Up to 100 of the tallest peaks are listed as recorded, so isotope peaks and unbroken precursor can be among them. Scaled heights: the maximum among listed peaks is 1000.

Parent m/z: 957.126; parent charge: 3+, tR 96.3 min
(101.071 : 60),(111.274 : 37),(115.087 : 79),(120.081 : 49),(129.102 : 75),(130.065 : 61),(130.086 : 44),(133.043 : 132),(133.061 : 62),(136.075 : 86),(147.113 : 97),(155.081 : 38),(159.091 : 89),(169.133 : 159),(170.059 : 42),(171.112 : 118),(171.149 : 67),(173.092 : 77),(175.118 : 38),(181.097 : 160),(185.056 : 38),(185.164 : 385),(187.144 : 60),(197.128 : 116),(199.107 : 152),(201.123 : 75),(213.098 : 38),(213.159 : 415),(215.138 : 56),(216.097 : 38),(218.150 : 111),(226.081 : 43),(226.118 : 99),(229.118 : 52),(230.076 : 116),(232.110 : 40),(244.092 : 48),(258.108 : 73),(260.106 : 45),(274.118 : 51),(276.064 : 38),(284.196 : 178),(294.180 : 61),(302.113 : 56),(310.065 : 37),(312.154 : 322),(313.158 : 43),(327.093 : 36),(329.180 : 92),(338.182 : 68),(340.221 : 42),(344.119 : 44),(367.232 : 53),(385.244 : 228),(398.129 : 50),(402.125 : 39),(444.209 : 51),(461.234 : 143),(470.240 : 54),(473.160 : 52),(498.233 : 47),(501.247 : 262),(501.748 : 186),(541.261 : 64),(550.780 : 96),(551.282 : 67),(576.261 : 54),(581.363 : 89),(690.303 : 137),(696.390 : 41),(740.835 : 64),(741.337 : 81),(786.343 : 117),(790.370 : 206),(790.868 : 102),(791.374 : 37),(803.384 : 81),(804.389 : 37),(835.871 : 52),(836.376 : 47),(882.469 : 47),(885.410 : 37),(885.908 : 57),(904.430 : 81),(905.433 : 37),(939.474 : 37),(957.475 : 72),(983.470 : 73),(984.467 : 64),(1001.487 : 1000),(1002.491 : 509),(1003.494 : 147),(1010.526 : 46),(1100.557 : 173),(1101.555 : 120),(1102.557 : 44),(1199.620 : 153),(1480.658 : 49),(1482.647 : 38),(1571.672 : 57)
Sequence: LVATPVDWQNGDDC[Carbamidomethyl]VVVPTINDNEAK
Reliability: 99%
Calculated mass: 2868.3600 Da | Bond coverage: 18 of 25
Annotated peaks: {"1001.487": "y9", "1002.491": "y9 M+1", "213.159": "b2", "185.164": "a2", "312.154": "int(PVD)", "501.247": "y9^2", "385.244": "b4", "501.748": "y9^2 M+1", "284.196": "b3", "1100.557": "y10", "181.097": "int(TP-18)", "169.133": "int(PV-28)", "1199.620": "y11", "199.107": "int(TP)", "1003.494": "y9 M+2", "461.234": "y4", "690.303": "y6", "133.043": "imm(C(cam))", "1101.555": "y10 M+1", "171.112": "int(VA)", "197.128": "int(PV)", "230.076": "int(ND)", "218.150": "y2", "147.113": "y1", "550.780": "y10^2", "329.180": "y3-18", "581.363": "b6", "159.091": "imm(W)", "904.430": "y8", "803.384": "y7", "173.092": "int(AT)", "201.123": "y2-17", "129.102": "y1-18", "983.470": "y9-18", "551.282": "y10^2 M+1", "541.261": "int(PTIND)", "984.467": "y9-18 M+1", "101.071": "imm(Q)", "187.144": "int(TI-28)", "1571.672": "b14", "215.138": "int(TI)", "302.113": "int(DW)", "576.261": "y5", "367.232": "b4-18", "473.160": "int(NDNE)", "444.209": "y4-17", "274.118": "int(DW-28)", "244.092": "int(NE)", "882.469": "b8", "498.233": "int(PVDW)", "1010.526": "b9", "260.106": "int(C[Carbamidomethyl]V)", "130.086": "y1-17", "344.119": "int(NDN)", "1102.557": "y10 M+2", "226.081": "int(NE-18)", "313.158": "int(PVD) M+1", "696.390": "b7", "232.110": "int(C[Carbamidomethyl]V-28)", "402.125": "int(NGDD)", "155.081": "int(AT-18)", "216.097": "int(NE-28)", "276.064": "int(DC[Carbamidomethyl])", "804.389": "y7 M+1", "905.433": "y8 M+1"}

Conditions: Sample organism: Brugia malayi. Cleavage enzyme: trypsin. Spectra were recorded on Q Exactive using HCD fragmentation.